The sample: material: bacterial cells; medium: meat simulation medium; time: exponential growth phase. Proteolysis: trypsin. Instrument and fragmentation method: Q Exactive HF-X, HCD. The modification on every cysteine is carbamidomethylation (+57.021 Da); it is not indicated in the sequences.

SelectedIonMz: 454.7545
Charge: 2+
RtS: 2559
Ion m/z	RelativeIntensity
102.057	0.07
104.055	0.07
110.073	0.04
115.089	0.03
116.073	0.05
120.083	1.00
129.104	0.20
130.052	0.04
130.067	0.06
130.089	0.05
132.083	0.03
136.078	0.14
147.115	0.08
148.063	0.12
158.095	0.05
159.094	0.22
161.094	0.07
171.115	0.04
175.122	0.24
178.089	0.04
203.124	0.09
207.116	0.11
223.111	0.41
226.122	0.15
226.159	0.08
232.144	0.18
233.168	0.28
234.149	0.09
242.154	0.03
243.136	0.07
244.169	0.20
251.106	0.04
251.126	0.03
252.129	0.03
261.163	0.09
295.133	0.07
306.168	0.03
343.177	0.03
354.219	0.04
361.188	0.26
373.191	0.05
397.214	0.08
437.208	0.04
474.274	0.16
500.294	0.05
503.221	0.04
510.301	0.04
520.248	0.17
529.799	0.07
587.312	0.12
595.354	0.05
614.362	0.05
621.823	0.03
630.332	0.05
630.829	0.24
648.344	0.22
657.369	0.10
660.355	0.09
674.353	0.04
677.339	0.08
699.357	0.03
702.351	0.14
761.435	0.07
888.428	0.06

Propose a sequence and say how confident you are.
1. FLKPQFE | 0.95

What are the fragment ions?
* 102.057 = Imm-E
* 120.083 = Imm-F
* 130.052 = y1-H2O
* 148.063 = y1
* 233.168 = a2
* 261.163 = b2
* 295.133 = y2
* 354.219 = internal-KPQ
* 373.191 = internal-PQF
* 503.221 = y4-NH3
* 520.248 = y4
* 630.332 = y5-H2O
* 648.344 = y5
Another precursor seems to contribute: TSDRLEWIEGR (3+), giving y1 175.122, y2 232.144, y3 361.188, y4 474.274, y5 660.355, b6 702.351, b7 888.428